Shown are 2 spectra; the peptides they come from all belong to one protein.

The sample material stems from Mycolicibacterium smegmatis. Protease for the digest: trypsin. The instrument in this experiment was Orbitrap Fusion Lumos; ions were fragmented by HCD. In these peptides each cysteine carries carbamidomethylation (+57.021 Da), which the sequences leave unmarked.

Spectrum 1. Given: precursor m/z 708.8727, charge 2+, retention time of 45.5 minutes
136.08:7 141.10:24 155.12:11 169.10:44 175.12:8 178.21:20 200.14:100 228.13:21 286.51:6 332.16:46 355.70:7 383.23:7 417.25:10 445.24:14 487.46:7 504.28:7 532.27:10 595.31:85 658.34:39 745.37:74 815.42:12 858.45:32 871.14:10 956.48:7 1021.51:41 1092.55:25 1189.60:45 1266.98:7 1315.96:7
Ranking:
#1 NIPAYLSPDDLAK, 99%
Annotation:
136.08,imm Y
141.10,int. PA-CO
169.10,int. PA
200.14,a2
228.13,b2
332.16,int. PAY
445.24,int. IPAY
532.27,int. PAYLS
595.31,y11^2
658.34,y6
745.37,y7
858.45,y8
1021.51,y9
1092.55,y10
1189.60,y11

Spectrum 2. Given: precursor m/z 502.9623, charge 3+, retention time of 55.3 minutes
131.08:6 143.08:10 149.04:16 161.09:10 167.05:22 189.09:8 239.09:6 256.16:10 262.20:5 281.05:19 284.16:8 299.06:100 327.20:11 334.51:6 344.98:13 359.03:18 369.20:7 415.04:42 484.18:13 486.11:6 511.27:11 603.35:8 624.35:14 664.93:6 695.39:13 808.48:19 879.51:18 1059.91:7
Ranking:
#1 STIAAALALALAAHGR, 99%
Annotation:
161.09,a2
189.09,b2
256.16,int. IAA
284.16,b3-H2O
327.20,int. IAAA
369.20,y3
511.27,y5
603.35,y13^2
624.35,y6
695.39,y7
808.48,y8
879.51,y9

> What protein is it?
Anion-transporting ATPase (MSMEI_6033, I7FME3).

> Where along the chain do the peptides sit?
STIAAALALALAAHGR (34-49), NIPAYLSPDDLAK (246-258).

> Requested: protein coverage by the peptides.
Residues covered: 29; residues in the protein: 344; coverage: 8%.